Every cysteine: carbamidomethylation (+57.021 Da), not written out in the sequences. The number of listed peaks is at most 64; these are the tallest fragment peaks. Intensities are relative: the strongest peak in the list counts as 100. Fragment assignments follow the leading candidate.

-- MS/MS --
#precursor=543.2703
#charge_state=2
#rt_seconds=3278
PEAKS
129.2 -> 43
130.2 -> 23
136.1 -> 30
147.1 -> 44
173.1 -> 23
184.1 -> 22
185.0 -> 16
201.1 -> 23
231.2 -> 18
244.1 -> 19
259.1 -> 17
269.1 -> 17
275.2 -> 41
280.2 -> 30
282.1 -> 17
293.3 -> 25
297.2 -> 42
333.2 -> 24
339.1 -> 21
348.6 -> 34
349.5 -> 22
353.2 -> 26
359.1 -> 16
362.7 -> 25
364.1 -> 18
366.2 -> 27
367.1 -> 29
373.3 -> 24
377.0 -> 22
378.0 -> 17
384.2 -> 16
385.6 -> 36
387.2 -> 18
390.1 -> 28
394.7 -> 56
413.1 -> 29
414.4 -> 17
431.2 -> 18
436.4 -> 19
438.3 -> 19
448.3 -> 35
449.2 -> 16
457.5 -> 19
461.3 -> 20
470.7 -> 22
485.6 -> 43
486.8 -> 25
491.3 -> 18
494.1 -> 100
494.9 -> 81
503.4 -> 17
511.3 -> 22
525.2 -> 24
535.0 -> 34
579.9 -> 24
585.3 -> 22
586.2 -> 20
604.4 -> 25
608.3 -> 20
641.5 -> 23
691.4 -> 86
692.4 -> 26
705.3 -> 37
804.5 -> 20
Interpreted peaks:
ion	m/z
y1	147.1
y2	275.2
y3	390.1
y4	491.3
y5	604.4
y6	691.4
y7	804.5
b2	282.1
b2-H3PO4	184.1
b3-H3PO4	297.2
b4-H3PO4	384.2
a3	367.1
precursor-H3PO4^2	494.1
y6+i	692.4
ID: S[Phospho]NLSLTDKK
Match confidence: high, 99%
Elemental formula: C42H77N12O19P
Precursor mass error: +8.7 ppm
Intensity explained: 29%
Cleavages seen: 7 of 8
Measured neutral mass: 1084.526 Da

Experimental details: Species: Saccharomyces cerevisiae. Enzymatic digestion was performed using trypsin. Instrument: Orbitrap Fusion Lumos. Fragment m/z values are accurate only to about 0.5.